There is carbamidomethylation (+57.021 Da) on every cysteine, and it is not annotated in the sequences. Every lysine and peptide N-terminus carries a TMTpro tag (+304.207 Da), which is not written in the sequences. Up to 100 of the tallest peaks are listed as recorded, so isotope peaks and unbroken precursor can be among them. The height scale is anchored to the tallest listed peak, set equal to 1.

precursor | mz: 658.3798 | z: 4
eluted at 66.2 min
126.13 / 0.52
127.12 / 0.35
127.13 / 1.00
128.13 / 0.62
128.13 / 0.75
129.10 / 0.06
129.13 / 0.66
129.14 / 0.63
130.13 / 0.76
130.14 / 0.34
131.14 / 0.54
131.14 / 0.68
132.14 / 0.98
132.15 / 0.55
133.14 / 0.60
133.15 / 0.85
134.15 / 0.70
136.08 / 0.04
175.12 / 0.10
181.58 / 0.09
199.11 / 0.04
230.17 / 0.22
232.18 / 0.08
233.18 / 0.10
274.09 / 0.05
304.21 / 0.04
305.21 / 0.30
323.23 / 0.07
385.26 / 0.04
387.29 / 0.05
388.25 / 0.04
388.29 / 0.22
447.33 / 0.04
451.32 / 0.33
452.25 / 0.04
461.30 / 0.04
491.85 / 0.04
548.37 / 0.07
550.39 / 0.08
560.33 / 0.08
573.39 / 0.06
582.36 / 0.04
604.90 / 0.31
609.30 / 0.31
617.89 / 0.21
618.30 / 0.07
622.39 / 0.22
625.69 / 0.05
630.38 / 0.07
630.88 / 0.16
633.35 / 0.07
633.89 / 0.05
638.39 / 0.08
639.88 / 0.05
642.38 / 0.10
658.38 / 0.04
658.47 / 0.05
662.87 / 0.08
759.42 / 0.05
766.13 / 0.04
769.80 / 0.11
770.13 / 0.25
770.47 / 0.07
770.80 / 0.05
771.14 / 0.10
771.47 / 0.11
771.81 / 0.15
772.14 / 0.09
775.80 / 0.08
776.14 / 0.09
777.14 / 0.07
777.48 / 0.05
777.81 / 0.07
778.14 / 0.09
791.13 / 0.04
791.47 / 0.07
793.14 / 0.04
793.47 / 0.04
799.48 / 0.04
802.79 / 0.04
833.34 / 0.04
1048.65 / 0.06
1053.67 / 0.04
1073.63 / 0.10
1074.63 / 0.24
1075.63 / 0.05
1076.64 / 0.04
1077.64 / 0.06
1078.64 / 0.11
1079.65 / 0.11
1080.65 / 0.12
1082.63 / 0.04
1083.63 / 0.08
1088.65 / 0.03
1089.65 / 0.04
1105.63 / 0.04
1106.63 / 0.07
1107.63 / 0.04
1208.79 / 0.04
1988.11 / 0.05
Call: M(+15.99)LEEKS(+79.97)PEKVK
Chance of being right: 0.90
Alternative assignments: nothing close
Modifications: oxidation on M1 and phosphorylation on S6 | Monoisotopic mass: 2629.4908 Da | Precursor error: -0.3 ppm | Explained intensity: 67% | Taxon: Homo sapiens | Precursor neutral mass: 2629.490 Da | Order not fixed by the main ion series: L2-S6, P7-E8
Peak labels:
- 126.13: reporter
- 127.12: reporter
- 127.13: reporter
- 128.13: reporter
- 128.13: reporter
- 129.13: reporter
- 129.14: reporter
- 130.13: reporter
- 130.14: reporter
- 131.14: reporter
- 131.14: reporter
- 132.14: reporter
- 132.15: reporter
- 133.14: reporter
- 133.15: reporter
- 134.15: reporter
- 305.21: cleaved tag
- 451.32: y1
- 452.25: b1
- 491.85: y3^2
- 550.39: y2
- 604.90: y5^2
- 630.38: b3-CH4SO
- 633.89: precursor-H3PO4^4
- 642.38: precursor-CH4SO^4
- 658.38: precursor^4
- 662.87: b6-H3PO4^2
- 759.42: b4-CH4SO
- 1208.79: y5

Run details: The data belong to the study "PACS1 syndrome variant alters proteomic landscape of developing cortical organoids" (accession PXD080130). The sample analysed here came from Homo sapiens. The sample: material: cortical organoids. Cleavage enzyme: trypsin. Fragment spectra were generated by HCD and measured on Orbitrap Fusion Lumos.